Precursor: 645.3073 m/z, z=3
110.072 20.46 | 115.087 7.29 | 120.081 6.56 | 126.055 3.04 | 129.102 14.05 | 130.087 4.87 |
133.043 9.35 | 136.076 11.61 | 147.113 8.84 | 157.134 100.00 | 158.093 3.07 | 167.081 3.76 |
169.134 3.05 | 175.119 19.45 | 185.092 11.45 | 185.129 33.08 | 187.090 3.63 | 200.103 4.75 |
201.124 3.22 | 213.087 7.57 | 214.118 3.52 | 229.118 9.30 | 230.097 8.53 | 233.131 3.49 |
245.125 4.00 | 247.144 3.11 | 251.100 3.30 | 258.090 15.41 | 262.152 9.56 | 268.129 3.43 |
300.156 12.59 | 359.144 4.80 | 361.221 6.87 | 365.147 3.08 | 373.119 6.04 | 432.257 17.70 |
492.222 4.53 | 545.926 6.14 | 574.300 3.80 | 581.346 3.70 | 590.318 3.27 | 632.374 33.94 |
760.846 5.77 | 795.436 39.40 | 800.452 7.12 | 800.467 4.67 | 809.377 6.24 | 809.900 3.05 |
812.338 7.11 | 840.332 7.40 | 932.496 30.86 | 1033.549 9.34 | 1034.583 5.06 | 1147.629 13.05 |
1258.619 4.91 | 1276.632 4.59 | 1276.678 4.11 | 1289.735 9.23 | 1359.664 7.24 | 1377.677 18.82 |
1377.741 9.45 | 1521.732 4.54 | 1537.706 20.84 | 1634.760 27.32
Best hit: AIDPC[Carbamidomethyl]TENTHYSIAVSR, very strong
Modifications: carbamidomethylation on C5
Elemental formula: C81H128N24O29S
Error: +0.0 ppm
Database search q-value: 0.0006
Fragment annotation: 175.119 (y1); 262.152 (y2); 361.221 (y3); 432.257 (y4); 632.374 (y6); 795.436 (y7); 932.496 (y8); 1033.549 (y9); 574.300 (y10^2); 1276.632 (y11); 1377.677 (y12); 1537.706 (y13); 1634.760 (y14); 185.129 (b2); 300.156 (b3); 158.093 (y1-NH3); 245.125 (y2-NH3); 1258.619 (y11-H2O); 1359.664 (y12-H2O); 760.846 (y13-NH3^2); 809.377 (y14-NH3^2); 157.134 (a2); 185.092 (internal DP-CO); 201.124 (internal SI); 213.087 (internal DP); 229.118 (internal ID); 230.097 (internal PC[Carbamidomethyl]-CO); 258.090 (internal PC[Carbamidomethyl]); 373.119 (internal DPC[Carbamidomethyl]); 110.072 (imm. H); 133.043 (imm. C(cam)); 136.076 (imm. Y)

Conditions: The study covers Spodoptera frugiperda and Trichoplusia ni. Recorded for this sample: strain: Sf21; material: cells; extract: tryptic peptides, high pH reversed-phase prefractionated; method: MaxQuant Andromeda peak list, HCD FTMS. The protein sample was treated with trypsin for digestion. Where isotope peaks gave a fragment's charge, it was converted to its singly charged m/z.